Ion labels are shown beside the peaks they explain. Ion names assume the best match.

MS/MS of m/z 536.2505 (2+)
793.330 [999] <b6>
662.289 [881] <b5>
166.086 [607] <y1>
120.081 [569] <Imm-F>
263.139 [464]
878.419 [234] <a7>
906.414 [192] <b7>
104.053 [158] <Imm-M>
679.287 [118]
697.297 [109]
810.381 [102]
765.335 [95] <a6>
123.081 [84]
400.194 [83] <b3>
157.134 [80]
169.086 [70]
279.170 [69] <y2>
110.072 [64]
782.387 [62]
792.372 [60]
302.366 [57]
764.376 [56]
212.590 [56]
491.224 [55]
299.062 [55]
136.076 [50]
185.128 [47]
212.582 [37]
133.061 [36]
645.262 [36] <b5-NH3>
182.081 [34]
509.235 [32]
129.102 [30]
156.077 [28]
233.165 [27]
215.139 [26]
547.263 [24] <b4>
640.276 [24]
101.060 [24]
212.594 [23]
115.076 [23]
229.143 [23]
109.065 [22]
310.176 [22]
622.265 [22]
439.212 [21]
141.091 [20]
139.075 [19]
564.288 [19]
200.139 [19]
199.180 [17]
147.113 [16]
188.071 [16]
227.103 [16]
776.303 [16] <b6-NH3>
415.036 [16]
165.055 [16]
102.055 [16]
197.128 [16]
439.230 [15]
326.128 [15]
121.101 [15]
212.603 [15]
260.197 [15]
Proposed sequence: RQDFDMIF, probability 0.98
Modified residues: none
Chemical formula: C48H70N12O14S

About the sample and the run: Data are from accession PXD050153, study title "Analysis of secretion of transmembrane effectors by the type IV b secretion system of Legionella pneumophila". Source species: Legionella pneumophila. Digestion: trypsin. Spectra were acquired by HCD fragmentation; the instrument was Q Exactive.